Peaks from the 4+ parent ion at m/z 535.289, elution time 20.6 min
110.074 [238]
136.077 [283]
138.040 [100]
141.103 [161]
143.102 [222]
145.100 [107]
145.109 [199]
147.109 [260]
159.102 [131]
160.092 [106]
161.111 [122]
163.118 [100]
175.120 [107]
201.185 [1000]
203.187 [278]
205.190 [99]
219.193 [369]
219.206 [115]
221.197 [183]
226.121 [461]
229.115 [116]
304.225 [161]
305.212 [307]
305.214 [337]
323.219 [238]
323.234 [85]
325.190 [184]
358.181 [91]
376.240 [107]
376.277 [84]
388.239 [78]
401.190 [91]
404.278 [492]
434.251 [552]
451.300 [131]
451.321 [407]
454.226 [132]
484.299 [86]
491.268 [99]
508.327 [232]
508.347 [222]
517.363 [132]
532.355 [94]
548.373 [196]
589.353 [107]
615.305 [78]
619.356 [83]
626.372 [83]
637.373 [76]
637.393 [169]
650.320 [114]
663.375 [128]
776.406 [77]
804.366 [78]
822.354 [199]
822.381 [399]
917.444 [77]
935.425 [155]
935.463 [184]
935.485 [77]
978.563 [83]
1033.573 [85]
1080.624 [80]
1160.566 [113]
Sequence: [+304.2054]-ETN[+0.9840]GDLPQVEIEGK[+304.2054], very likely
Modified residues: an iTRAQ 8-plex tag on the N-terminus, deamidation on N3 and an iTRAQ 8-plex tag on K14 | Elemental formula: C78[13C]14H152N22[15N]2O33 | Calculated monoisotopic mass: 2137.1364 Da | Backbone bonds with an ion: 8 of 13 | Precursor neutral mass: 2137.127 Da
Ion assignments:
* 305.212 = whole tag
* 434.251 = b1
* 451.321 = y1
* 508.347 = y2
* 619.356 = y3-H2O
* 637.373 = y3
* 650.320 = b3
* 804.366 = b5-H2O
* 822.381 = b5
* 917.444 = b6-H2O
* 935.463 = b6
* 978.563 = y6
* 1160.566 = b8

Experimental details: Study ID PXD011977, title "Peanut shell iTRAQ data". The origin of the sample is Arachis hypogaea. Experimental condition: run type: fraction series; material: shell; extract: high-pH reversed-phase peptide fraction; itraq channels: mixed treatment conditions. The peptides result from digestion with trypsin. For these measurements the instrument was TripleTOF 5600.